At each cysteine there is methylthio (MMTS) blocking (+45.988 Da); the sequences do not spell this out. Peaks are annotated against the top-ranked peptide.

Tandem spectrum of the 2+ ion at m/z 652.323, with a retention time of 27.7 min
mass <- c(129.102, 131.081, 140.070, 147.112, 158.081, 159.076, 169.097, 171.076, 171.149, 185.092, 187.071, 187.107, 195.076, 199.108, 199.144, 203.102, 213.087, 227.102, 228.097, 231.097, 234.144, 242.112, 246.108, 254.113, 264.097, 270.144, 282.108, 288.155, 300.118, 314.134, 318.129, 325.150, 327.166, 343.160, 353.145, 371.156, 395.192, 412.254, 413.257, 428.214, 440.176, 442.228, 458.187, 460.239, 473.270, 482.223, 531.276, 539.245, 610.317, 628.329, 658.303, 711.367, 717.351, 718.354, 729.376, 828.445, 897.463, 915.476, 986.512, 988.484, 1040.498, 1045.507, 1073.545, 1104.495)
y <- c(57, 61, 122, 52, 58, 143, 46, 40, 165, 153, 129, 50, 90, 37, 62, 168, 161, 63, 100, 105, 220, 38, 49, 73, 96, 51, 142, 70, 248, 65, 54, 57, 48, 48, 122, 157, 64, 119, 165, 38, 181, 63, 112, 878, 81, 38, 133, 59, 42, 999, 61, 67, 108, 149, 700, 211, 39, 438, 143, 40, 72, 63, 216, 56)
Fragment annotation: 147.11 y1+ | 234.14 y2+ | 460.24 y4+ | 531.28 y5+ | 628.33 y6+ | 729.38 y7+ | 828.45 y8+ | 915.48 y9+ | 986.51 y10+ | 1073.55 y11+ | 231.10 b2+ | 318.13 b3+ | 129.10 y1-H2O+ | 442.23 y4-H2O+ | 610.32 y6-H2O+ | 711.37 y7-H2O+ | 897.46 y9-H2O+ | 213.09 b2-H2O+ | 300.12 b3-H2O+ | 371.16 b4-H2O+ | 458.19 b5-H2O+ | 658.30 b7-H2O+ | 203.10 a2+ | 131.08 int SA-CO | 159.08 int SA | 169.10 int PA | 187.11 int SV | 199.11 int TP | 227.10 int PE | 228.10 int SAS-H2O | 246.11 int SAS | 270.14 int TPA | 288.16 int SVT | 314.13 int PES | 395.19 int PAPE | 482.22 int PAPES
Best candidate: ETSASVTPAPESK
Est. probability: 99%
PTMs: none
Explained intensity: 71%
Bonds covered: 10 of 12
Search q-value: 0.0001
Precursor neutral mass: 1302.631 Da

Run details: The sample was sourced from Marchantia polymorpha. Cleavage enzyme: trypsin. Instrument used: Orbitrap Exploris 480. Fragmentation used: HCD.